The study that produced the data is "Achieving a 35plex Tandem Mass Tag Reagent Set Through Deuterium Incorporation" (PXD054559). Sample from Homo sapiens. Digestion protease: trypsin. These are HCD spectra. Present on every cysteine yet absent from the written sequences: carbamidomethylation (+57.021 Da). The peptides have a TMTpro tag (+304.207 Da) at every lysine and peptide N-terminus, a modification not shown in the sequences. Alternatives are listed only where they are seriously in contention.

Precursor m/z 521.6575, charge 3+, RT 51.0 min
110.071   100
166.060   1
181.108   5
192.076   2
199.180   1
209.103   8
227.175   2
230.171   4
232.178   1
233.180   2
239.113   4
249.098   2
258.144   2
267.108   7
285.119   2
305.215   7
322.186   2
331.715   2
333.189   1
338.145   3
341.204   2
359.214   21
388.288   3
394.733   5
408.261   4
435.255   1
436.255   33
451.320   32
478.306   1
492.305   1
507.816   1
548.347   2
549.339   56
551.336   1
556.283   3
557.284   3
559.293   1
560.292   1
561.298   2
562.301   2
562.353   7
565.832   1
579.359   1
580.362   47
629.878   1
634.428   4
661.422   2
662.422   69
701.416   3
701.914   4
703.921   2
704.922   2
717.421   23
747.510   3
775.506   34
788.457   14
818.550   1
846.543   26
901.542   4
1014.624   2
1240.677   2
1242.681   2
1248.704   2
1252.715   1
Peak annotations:
451.32 y1+
580.36 y2+
717.42 y3+
359.21 y3++
788.46 y4+
394.73 y4++
901.54 y5+
1014.62 y6+
507.82 y6++
436.26 b1+
549.34 b2+
662.42 b3+
775.51 b4+
846.54 b5+
492.31 b6++
562.35 y2-H2O+
408.26 a1+
634.43 a3+
747.51 a4+
818.55 a5+
181.11 AH-CO internal
199.18 IL-CO internal
209.10 AH internal
227.18 IL internal
239.11 HE-CO internal
249.10 HE-H2O internal
267.11 HE internal
322.19 LAH internal
338.15 AHE internal
110.07 H immonium
305.22 whole tag
Sequence: MILLAHEK
Confidence: 99%
Monoisotopic mass: 1561.9511 Da
Precursor error: -0.3 ppm
Matched intensity: 89%
Protein match: tRNA-dihydrouridine(16/17) synthase [NAD(P)(+)]-like (DUS1L, Q6P1R4)
Location: 132-139
Protein's organism: Homo sapiens
Residues whose order the peaks leave open: none